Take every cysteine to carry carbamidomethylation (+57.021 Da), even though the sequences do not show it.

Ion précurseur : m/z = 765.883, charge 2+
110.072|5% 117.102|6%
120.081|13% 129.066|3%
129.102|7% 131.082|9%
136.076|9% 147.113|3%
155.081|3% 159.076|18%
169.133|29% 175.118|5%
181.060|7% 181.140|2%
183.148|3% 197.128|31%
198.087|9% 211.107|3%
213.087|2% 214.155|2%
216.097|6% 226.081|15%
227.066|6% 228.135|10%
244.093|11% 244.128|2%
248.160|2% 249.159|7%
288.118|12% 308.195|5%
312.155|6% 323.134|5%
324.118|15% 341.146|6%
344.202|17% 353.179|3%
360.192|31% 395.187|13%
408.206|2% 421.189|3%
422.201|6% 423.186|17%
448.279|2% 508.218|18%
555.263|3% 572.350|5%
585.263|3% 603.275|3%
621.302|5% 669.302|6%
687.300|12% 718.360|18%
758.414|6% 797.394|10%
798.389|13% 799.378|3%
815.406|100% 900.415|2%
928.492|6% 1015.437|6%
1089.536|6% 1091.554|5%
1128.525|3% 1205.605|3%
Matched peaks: y1 = 147.113 | y3 = 421.189 | y4 = 508.218 | y5 = 621.302 | y6 = 718.360 | y7 = 815.406 | y7++ = 408.206 | y8 = 928.492 | y9 = 1091.554 | b2 = 244.093 | b3 = 341.146 | b5 = 603.275 | y1-H2O = 129.102 | y2-NH3 = 244.128 | y7-H2O = 797.394 | y7-NH3 = 798.389 | b2-H2O = 226.081 | b2-NH3 = 227.066 | b3-H2O = 323.134 | b3-NH3 = 324.118 | b4-H2O = 422.201 | b4-NH3 = 423.186 | b5-H2O = 585.263 | a2 = 216.097 | int PV-CO = 169.133 | int PV = 197.128 | int DP = 213.087 | int IPP = 308.195 | int DPV = 312.155 | int PVY = 360.192 | int PPISC = 555.263 | int PPISCN = 669.302 | immonium Y = 136.076
Matches:
1. QDPVYIPPISCNK (prob. 99%)
Theoretical neutral mass: 1529.7548 Da
Bond coverage: 10 of 12
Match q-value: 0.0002
Source protein: Plakophilin-1 (PKP1, Q13835)
Order not shown by the fragments: Q1-D2, C11-N12

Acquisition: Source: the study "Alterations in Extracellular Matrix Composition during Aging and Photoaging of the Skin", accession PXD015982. The sample originates from Homo sapiens. Digestion: trypsin. Instrument = LTQ Orbitrap Velos.